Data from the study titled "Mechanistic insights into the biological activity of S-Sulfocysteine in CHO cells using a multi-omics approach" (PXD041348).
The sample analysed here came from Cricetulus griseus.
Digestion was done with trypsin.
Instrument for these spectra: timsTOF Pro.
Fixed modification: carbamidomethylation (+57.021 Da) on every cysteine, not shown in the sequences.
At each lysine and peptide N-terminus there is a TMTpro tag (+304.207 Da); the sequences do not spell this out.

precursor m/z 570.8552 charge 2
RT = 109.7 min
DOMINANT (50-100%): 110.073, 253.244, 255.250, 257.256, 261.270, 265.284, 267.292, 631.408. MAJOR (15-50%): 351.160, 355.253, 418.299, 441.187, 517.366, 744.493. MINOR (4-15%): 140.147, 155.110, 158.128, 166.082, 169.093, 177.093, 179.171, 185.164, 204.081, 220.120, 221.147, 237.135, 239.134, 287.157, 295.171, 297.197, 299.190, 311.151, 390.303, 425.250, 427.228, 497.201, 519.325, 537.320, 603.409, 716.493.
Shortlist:
1) LVNLQHL (prob. 0.80)
Measured neutral mass: 1139.696 Da
Labelled peaks:
* 110.073 = Imm-H
* 631.408 = b3+
* 418.299 = b1+
* 517.366 = b2+
* 744.493 = b4+
* 603.409 = a3+
* 390.303 = a1+